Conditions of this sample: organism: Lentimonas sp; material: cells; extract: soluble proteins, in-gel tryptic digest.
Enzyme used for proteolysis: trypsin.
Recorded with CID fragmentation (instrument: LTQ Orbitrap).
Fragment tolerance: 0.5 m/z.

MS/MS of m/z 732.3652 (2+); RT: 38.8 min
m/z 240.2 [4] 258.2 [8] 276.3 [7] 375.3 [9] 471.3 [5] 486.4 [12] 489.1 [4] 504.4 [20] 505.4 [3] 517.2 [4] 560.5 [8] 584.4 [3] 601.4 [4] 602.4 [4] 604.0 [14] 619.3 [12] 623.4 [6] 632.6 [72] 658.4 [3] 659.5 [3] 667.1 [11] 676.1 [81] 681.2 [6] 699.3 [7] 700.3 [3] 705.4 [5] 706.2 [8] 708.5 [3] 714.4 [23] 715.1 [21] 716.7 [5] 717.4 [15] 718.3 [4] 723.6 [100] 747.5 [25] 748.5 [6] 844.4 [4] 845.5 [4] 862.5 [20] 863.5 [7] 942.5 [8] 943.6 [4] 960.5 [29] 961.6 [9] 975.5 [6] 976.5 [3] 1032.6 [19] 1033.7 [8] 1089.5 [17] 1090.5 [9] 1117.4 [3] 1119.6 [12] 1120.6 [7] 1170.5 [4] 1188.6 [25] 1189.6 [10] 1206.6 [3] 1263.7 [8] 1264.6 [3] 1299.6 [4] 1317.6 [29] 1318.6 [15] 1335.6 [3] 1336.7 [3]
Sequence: ISGSSGLDKDEVEK
Reliability: near certain
Elemental formula: C60H102N16O26 | Monoisotopic mass: 1462.7151 Da | Mass error: +0.5 ppm | Explained intensity: 83% | Observed mass: 1462.716 Da | Peptide ends: one end was not made by the enzyme
Identified fragments: b3-H2O 240.2, y2 276.3, y3 375.3, b6-H2O 471.3, y4-H2O 486.4, b6 489.1, y4 504.4, y4 iso1 505.4, y10++ 560.5, b7-H2O 584.4, y5-H2O 601.4, b7 602.4, y11++ 604.0, y5 619.3, y12++ 632.6, y13-H2O++ 667.1, y13++ 676.1, b8 717.4, b8 iso1 718.3, precursor-H2O++ 723.6, y6 747.5, y6 iso1 748.5, y7-H2O 844.4, b9 845.5, y7 862.5, y7 iso1 863.5, b10-H2O 942.5, b10 960.5, b10 iso1 961.6, y8 975.5, y8 iso1 976.5, y9 1032.6, y9 iso1 1033.7, b11 1089.5, b11 iso1 1090.5, y10 1119.6, y10 iso1 1120.6, b12 1188.6, y11 1206.6, y12 1263.7, y12 iso1 1264.6, b13 1317.6, b13 iso1 1318.6